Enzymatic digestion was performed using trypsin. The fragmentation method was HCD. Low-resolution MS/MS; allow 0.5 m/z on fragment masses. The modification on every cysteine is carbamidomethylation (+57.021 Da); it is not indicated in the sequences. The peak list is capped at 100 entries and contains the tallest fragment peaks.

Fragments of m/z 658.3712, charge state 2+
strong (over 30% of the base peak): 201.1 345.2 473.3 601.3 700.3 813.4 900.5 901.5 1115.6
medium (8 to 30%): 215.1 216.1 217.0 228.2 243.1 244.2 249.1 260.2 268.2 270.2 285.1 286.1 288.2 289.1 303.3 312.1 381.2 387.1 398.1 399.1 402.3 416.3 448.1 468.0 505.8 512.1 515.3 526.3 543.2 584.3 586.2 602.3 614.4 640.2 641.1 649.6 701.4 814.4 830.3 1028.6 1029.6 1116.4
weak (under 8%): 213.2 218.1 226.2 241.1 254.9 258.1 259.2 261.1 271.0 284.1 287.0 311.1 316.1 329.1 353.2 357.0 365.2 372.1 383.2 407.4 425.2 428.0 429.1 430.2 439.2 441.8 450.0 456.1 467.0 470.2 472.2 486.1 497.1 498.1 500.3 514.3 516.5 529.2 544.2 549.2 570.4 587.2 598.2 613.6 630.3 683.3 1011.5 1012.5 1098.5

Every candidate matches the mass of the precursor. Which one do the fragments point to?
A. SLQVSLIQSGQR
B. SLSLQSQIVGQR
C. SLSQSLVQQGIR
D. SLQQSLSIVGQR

Option: C; peptide: SLSQSLVQQGIR. Matches (b and y ions) = 7 for A, 9 for B, 14 for C and 8 for D.

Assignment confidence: 0.99
Fragment annotation:
* 345.2 = y3
* 473.3 = y4
* 601.3 = y5
* 700.3 = y6
* 813.4 = y7
* 900.5 = y8
* 1115.6 = y10
* 201.1 = b2
* 416.3 = b4
* 584.3 = y5-NH3
* 683.3 = y6-NH3
* 1098.5 = y10-NH3
* 398.1 = b4-H2O
* 486.1 = b5-NH3
* 260.2 = a3
* 270.2 = b3-H2O or y2-H2O
* 288.2 = y2 or b3
* 1028.6 = y9 or b10
* 649.6 = p-H2O²⁺
* 602.3 = y5 iso1
* 701.4 = y6 iso1
* 814.4 = y7 iso1
* 901.5 = y8 iso1
* 1116.4 = y10 iso1